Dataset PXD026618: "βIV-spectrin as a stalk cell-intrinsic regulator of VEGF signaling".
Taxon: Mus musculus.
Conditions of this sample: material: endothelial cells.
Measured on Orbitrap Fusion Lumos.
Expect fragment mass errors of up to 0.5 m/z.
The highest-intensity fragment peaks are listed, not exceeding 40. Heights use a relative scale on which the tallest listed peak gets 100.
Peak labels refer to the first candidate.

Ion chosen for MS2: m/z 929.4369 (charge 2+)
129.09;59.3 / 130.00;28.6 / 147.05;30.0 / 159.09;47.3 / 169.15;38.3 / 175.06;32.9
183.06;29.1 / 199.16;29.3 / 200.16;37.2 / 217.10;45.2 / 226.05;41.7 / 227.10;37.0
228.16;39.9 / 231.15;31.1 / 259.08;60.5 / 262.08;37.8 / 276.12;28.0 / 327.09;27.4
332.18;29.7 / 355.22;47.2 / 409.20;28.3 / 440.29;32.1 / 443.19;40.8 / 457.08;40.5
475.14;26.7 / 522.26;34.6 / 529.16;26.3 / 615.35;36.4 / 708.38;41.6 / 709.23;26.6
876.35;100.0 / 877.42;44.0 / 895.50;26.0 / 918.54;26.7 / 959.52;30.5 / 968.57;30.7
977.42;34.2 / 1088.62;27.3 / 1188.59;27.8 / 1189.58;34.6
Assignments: 129.09 -> y1-18; 147.05 -> y1; 231.15 -> a2; 259.08 -> b2; 262.08 -> y2; 409.20 -> y3; 475.14 -> b4-18; 522.26 -> y4; 708.38 -> y6; 876.35 -> y8; 877.42 -> y8 13C; 977.42 -> y9
Assignment: EEFSIM[Oxidation]QTPAGELFDK
Certainty: firm
Chemical formula: C82H124N18O29S; Theoretical neutral mass: 1856.8502 Da; Explained intensity: 36%; Backbone bonds with an ion: 8 of 15; From protein: Stalled ribosome sensor GCN1 (Gcn1, E9PVA8); Taxon: Mus musculus; Precursor neutral mass: 1856.859 Da